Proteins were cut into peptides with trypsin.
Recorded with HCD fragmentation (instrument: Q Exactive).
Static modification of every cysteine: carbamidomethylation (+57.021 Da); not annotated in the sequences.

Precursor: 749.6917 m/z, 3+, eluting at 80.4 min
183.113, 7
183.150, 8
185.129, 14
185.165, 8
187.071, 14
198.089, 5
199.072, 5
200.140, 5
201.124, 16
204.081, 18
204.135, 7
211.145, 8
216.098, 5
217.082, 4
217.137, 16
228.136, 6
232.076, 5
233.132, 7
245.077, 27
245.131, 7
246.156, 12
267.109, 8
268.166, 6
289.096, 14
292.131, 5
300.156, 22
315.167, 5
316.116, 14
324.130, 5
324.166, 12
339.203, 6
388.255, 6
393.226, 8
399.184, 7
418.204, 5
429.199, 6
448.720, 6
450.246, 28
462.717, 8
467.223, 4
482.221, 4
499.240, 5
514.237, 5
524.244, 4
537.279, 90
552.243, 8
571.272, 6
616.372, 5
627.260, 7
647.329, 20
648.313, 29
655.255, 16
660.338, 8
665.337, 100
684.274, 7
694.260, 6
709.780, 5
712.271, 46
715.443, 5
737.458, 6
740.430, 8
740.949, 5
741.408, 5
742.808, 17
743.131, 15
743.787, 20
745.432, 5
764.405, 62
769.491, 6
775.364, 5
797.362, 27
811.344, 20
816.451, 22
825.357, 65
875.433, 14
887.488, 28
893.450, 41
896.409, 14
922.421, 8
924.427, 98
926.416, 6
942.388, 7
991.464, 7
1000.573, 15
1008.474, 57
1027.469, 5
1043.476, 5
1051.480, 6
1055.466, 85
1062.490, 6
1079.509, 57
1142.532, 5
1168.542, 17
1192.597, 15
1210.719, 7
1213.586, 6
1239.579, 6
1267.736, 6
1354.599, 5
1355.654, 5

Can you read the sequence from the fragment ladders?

The precursor at m/z 749.6917 with charge 3+ has a neutral mass of 2246.053 Da.

The y ions, taken from the C-terminus, build up from water plus a proton (19.018):
y2 246.156: +227.138 = perhaps A + R, or L/I + N, or Q + V (order unknown)
y3 393.226: +147.070 = F
y4 450.246: +57.020 = G
y5 537.279: +87.033 = S
y6 665.337: +128.058 = Q
y7 764.405: +99.068 = V
y8 893.450: +129.045 = E
y9 1008.474: +115.024 = D
y10 1079.509: +71.035 = A
y11 1192.597: +113.088 = L/I
From the final y ion to the full peptide (MH+): 1054.46 = a stretch that the mass alone does not identify

The b ions, taken from the N-terminus, build up from a proton (1.007):
b ion 655.255: +654.248 = a stretch that the mass alone does not identify
b ion 712.271: +57.016 = G
b ion 825.357: +113.086 = L/I
b ion 924.427: +99.070 = V
b ion 1055.466: +131.039 = M
b ion 1168.542: +113.076 = L/I
b ion 1239.579: +71.037 = A
b ion 1354.599: +115.020 = D

Together the steps give [gap 654.248]GLVMLADEVQSGF[gap 227.138], with each open stretch written as its mass. I and L are not distinguished.

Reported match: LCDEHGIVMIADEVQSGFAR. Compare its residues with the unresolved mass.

LC[Carbamidomethyl]DEH accounts for the 654.248 gap (calc. 654.243).
AR accounts for the 227.138 gap (calc. 227.138).
The whole peptide comes to 2246.046 Da, against 2246.053 measured.

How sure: very high, 99%
Labelled peaks: {"665.337": "y6", "924.427": "b8", "537.279": "y5", "1055.466": "b9", "825.357": "b7", "764.405": "y7", "1008.474": "y9", "1079.509": "y10", "712.271": "b6", "893.450": "y8", "648.313": "y6-NH3", "450.246": "y4", "797.362": "a7", "245.077": "internal-DE", "300.156": "internal-IAD", "647.329": "y6-H2O", "1168.542": "b10", "217.137": "internal-MI-CO", "655.255": "b5", "1192.597": "y11", "187.071": "internal-AD", "185.129": "internal-IA", "875.433": "y8-H2O", "316.116": "internal-ADE", "246.156": "y2", "324.166": "y6-H2O 2+", "393.226": "y3", "462.717": "b8 2+", "267.109": "internal-EH", "627.260": "a5", "684.274": "a6", "245.131": "internal-MI", "429.199": "internal-IADE", "1062.490": "y10-NH3", "228.136": "internal-VQ", "694.260": "b6-H2O", "1239.579": "b11", "1027.469": "a9", "315.167": "internal-VQS", "1354.599": "b12", "216.098": "internal-QS", "324.130": "internal-EHG", "292.131": "internal-SGF", "198.089": "internal-QS-H2O", "200.140": "internal-VQ-CO", "217.082": "internal-DE-CO"}